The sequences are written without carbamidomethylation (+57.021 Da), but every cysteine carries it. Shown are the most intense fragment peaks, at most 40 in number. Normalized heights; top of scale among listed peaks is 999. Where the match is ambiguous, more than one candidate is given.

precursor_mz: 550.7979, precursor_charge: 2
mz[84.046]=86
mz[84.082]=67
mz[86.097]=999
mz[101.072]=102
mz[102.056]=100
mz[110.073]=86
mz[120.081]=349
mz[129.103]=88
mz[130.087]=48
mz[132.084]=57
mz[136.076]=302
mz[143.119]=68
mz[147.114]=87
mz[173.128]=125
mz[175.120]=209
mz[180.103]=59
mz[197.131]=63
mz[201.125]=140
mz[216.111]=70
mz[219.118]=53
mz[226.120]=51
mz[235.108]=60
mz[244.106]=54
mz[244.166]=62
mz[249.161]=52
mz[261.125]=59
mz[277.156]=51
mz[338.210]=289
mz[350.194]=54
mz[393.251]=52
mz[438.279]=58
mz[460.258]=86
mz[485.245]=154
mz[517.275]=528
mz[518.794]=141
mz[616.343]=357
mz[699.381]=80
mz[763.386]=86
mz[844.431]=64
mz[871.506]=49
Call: [-17.0265]-QLLM[+15.9949]VGGLDR
Assignment confidence: 99%
Modified residues: cyclisation to pyroglutamate on the N-terminus and oxidation on M4
Molecular formula: C47H81N13O15S
Precursor mass error: +10.6 ppm
Explained intensity: 57%
Backbone bonds with an ion: 5 of 9
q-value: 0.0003
Protein: Aspartate--tRNA ligase, mitochondrial (DARS2, Q6PI48)
Residues: 248-257
Taxon: Homo sapiens
Precursor neutral mass: 1099.581 Da
Order not shown by the fragments: Q1-L3, G7-D9
Fragment ions:
L/I immonium 86.097
y_5 517.275
y_6 616.343
b_3 338.210
y_1 175.120
b_4 485.245
precursor-CH4SO^2+ 518.794
Q immonium 101.072
a_1 84.046
y_7 763.386
y_4 460.258
y_7-CH4SO 699.381
a_2 197.131

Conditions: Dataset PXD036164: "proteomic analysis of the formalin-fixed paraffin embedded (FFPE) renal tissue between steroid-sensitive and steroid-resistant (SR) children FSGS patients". The sample originates from Homo sapiens. The sample: material: kidney biopsy, formalin-fixed paraffin-embedded; clinical group: focal segmental glomerulosclerosis (children). Enzyme: trypsin. Fragmentation: HCD; instrument: Q Exactive HF.